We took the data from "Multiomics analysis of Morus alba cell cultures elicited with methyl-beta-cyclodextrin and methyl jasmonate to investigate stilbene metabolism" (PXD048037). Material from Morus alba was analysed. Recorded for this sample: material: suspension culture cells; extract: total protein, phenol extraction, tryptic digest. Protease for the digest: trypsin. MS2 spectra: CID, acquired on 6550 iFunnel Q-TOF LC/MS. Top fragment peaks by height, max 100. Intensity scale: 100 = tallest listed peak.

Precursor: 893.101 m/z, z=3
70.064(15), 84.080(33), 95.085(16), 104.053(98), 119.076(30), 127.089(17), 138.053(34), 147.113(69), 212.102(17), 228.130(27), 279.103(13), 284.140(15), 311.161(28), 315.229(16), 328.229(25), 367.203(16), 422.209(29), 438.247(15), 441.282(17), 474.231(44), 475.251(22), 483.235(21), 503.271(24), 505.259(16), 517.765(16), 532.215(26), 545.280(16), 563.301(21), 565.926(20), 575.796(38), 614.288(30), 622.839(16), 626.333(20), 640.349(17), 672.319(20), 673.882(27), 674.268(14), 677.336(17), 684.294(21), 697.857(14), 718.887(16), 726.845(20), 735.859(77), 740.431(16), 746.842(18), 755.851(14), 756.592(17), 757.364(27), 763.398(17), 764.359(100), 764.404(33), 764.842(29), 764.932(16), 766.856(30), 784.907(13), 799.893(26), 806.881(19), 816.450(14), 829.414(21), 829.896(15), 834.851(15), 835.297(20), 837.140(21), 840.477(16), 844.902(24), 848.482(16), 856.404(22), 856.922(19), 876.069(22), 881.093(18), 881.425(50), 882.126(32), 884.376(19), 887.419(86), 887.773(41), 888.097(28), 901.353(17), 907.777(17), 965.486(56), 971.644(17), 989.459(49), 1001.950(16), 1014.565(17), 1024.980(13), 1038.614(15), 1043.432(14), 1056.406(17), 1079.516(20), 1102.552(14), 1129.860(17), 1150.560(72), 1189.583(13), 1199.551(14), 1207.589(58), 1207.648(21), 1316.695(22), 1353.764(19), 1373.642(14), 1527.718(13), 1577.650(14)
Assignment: HTGPGILSMANAGPGTNGSQFFICTAK (medium)
Fragment matches: y15^2 (764.359), imm M (104.053), precursor-NH3^3 (887.419), y14^2 (735.859), b12 (1150.560), y1 (147.113), b13 (1207.589), b10 (965.486), b21-H2O^2 (989.459), b12^2 (575.796), imm K-NH3 (84.080), y4 (422.209), y16^2 (799.893), b6 (563.301), y7 (829.414), b15-H2O^2 (672.319), b11 (1079.516), y14-H2O^2 (726.845), y17^2 (856.922), b8 (763.398), internal GPG (212.102), b6-H2O (545.280), imm P (70.064), y15-NH3^2 (755.851), y13 (1373.642), b13-H2O (1189.583), y15 (1527.718)